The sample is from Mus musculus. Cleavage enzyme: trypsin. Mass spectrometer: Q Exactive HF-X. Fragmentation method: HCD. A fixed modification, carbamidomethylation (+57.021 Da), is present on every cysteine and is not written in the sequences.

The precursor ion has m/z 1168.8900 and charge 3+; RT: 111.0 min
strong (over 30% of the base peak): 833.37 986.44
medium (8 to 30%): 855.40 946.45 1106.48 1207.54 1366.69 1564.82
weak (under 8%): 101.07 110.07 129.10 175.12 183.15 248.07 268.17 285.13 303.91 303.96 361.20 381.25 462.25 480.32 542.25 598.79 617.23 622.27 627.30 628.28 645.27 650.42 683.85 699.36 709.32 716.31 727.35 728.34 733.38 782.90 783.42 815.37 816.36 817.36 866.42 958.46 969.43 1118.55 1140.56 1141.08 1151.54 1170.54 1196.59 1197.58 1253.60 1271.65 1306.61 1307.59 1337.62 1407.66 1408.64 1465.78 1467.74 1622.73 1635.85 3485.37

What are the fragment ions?
y1+ +R (175.12); y2+ +W (361.20); y3+ +T (462.25); y4+ +C (622.27); y6+ +PN (833.37); y7+ +I (946.45); y8+ +C (1106.48); y9+ +T (1207.54); y10+ +V (1306.61); y11+ +T (1407.66); y13+ +SQ (1622.73); b2+ +HF (285.13); b5+ +IDD (628.28); b6+ +V (727.35); b7+ +Q (855.40); b8+ +M (986.44); b9++ +P (542.25); b10+ +L (1196.59); b10++ (598.79); b11+ +G (1253.60); b11++ (627.30); b12+ +L (1366.69); b12++ (683.85); b13+ +V (1465.78); b13++ (733.38); b14+ +V (1564.82); b14++ (782.90); b15+ +A (1635.85); y6-H2O+ (815.37); b6-H2O+ (709.32); b8-NH3+ (969.43); b21-H2O++ (1140.56); b21-NH3++ (1141.08); int SC (248.07); int PLG (268.17); int PLGL (381.25); int PLGLV (480.32); Imm-Q (101.07); Imm-H (110.07)

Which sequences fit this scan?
{"HFIDDVQMPLGLVVASCSQTVTCIPNCTWR": "99%"}

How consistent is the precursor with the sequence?
Compared with the calculated m/z (1168.8892), the error amounts to +0.7 ppm.

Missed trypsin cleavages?
Missed cleavages: none.